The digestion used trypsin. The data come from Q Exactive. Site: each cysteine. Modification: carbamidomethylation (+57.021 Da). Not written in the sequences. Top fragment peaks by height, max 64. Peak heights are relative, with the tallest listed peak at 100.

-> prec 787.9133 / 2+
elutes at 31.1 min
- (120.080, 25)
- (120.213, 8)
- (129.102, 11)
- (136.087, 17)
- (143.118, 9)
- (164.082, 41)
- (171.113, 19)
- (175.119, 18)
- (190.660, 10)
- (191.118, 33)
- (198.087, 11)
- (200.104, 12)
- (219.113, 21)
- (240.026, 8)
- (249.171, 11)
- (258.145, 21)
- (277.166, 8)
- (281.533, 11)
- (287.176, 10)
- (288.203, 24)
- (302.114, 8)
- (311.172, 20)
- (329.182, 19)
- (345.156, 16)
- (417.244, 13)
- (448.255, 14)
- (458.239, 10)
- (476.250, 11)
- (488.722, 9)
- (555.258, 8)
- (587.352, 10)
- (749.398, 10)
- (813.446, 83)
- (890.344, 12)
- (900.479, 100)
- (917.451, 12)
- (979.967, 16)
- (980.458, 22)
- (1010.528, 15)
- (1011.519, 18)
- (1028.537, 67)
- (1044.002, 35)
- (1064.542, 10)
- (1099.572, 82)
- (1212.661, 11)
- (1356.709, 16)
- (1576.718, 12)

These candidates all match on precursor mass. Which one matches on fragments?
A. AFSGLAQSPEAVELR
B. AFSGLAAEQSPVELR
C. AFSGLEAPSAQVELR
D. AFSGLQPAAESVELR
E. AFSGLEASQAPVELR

A, i.e. AFSGLAQSPEAVELR.

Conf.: 0.99
Fragment assignments:
ion	m/z
imm(F)	120.080
int(GL-CO)	143.118
int(GL)	171.113
y(1)	175.119
a(2)	191.118
int(AQ)	200.104
b(2)	219.113
int(SGL)	258.145
y(2)	288.203
int(SGLA)	329.182
b(4)-H2O	345.156
y(3)	417.244
a(5)	448.255
b(5)-H2O	458.239
b(5)	476.250
y(5)	587.352
y(7)	813.446
y(8)	900.479
y(9)-H2O	1010.528
y(9)-NH3	1011.519
y(9)	1028.537
y(10)	1099.572
y(11)	1212.661
y(13)	1356.709